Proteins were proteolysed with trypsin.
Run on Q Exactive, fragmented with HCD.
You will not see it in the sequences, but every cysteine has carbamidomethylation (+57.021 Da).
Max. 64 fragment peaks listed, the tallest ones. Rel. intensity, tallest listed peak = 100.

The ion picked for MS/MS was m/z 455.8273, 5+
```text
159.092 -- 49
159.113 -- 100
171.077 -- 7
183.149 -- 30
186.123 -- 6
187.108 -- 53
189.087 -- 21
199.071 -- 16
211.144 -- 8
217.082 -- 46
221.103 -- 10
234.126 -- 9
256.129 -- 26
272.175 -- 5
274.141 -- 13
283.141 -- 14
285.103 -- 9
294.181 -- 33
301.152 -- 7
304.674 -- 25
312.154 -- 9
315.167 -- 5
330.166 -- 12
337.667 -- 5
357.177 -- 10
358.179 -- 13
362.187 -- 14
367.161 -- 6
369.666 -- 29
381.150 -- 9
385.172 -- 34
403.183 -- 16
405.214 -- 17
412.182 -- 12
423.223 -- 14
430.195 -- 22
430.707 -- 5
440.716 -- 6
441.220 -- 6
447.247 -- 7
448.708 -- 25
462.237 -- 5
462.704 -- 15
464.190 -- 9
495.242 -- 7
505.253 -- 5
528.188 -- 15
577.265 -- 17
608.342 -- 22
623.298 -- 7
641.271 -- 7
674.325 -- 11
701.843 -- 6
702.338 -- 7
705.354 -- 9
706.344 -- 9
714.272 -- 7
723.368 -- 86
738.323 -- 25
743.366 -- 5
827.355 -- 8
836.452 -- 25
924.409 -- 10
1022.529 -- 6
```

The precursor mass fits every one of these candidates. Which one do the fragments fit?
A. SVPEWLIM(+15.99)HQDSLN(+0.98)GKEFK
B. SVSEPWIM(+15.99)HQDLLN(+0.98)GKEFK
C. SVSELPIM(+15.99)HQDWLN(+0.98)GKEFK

C
Matches among the b and y ions: 9 for A, 10 for B and 12 for C.

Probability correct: 95%
Identified fragments: 159.092 = immonium W, 159.113 = a2, 183.149 = int(LP-CO), 186.123 = int(GK), 187.108 = b2, 189.087 = int(SE-CO), 199.071 = int(SE-H2O), 211.144 = int(LP), 217.082 = int(SE), 256.129 = b3-H2O, 274.141 = b3, 285.103 = int(M(+15.99)H), 294.181 = y2, 301.152 = int(N(+0.98)GK), 304.674 = y5(2+), 312.154 = int(SEL-H2O), 315.167 = int(GKE), 330.166 = int(SEL), 358.179 = int(PIM(+15.99)), 362.187 = y6(2+), 381.150 = int(HQD), 385.172 = b4-H2O, 403.183 = b4, 405.214 = y3-H2O, 423.223 = y3, 430.195 = int(N(+0.98)GKE), 462.237 = int(GKEF), 495.242 = int(PIM(+15.99)H), 528.188 = int(M(+15.99)HQD), 608.342 = y5, 623.298 = int(PIM(+15.99)HQ), 701.843 = y11(2+), 705.354 = y6-H2O, 706.344 = y6-NH3, 723.368 = y6, 738.323 = int(PIM(+15.99)HQD), 836.452 = y7, 1022.529 = y8